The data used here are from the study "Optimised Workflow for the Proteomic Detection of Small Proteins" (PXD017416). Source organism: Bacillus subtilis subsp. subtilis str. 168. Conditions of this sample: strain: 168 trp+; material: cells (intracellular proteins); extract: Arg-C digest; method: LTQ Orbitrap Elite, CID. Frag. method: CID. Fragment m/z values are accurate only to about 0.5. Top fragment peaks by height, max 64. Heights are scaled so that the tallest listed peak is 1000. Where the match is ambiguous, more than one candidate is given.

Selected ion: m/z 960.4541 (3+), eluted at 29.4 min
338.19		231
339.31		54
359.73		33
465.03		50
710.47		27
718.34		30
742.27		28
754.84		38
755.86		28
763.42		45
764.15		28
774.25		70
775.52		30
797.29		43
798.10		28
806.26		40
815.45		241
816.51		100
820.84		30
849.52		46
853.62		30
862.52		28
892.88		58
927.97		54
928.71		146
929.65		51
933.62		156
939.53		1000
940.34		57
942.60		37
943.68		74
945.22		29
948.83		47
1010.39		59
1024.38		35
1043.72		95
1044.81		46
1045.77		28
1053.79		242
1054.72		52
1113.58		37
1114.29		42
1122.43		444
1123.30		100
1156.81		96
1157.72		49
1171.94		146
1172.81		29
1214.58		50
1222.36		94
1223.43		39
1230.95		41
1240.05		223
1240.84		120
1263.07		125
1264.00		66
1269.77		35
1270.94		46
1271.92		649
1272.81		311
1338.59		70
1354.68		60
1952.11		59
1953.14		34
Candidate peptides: {"GM[+15.9949]MTTVHSYTNDQQILDLPHKDYR": 0.65, "GMM[+15.9949]TTVHSYTNDQQILDLPHKDYR": 0.35}
The site of the modification is ambiguous.
Protein match: Glyceraldehyde-3-phosphate dehydrogenase 1 (gapA, P09124)
Location: 173-196
Protein's organism: Bacillus subtilis
Neutral mass: 2878.340 Da
Annotation for the first candidate: 338.19 (y2), 718.34 (y5), 359.73 (y5 2+), 465.03 (y7 2+), 1043.72 (y8), 1156.81 (y9), 1269.77 (y10), 763.42 (y12 2+), 1010.39 (y16 2+), 1053.79 (y17 2+), 1122.43 (y18 2+), 1171.94 (y19 2+), 1222.36 (y20 2+), 1338.59 (y22 2+), 1354.68 (b12), 742.27 (b13 2+), 806.26 (b14 2+), 862.52 (b15 2+), 1952.11 (b17), 1271.92 (b22 2+), 853.62 (b15-H2O 2+), 815.45 (y6 or y20 3+), 928.71 (y7 or y15 2+), 1044.81 (y8 isotope), 1157.72 (y9 isotope), 1953.14 (b17 isotope)